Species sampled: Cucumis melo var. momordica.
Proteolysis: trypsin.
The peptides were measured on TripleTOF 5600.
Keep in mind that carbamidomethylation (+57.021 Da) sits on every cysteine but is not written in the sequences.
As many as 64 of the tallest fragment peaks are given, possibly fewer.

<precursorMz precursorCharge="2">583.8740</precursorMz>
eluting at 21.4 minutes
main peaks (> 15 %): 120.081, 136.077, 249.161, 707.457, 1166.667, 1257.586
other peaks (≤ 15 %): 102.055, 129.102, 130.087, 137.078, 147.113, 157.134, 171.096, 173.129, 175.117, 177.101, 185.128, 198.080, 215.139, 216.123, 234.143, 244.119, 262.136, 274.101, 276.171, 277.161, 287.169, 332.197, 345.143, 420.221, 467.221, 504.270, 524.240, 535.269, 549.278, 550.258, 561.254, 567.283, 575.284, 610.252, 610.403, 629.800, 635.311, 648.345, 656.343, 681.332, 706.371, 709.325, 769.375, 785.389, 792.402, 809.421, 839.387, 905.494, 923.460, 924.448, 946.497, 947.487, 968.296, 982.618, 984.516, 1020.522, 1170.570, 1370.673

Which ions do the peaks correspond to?
mz,ion
175.117,y1+
610.403,y5+
707.457,y6+
982.618,y8+
185.128,b2+
332.197,b3+
157.134,a2+
120.081,immonium F

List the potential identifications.
AIFKPPKPIR, 98%

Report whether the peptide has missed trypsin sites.
There are none.

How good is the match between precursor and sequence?
The computed m/z is 583.8741; the error is therefore -0.1 ppm.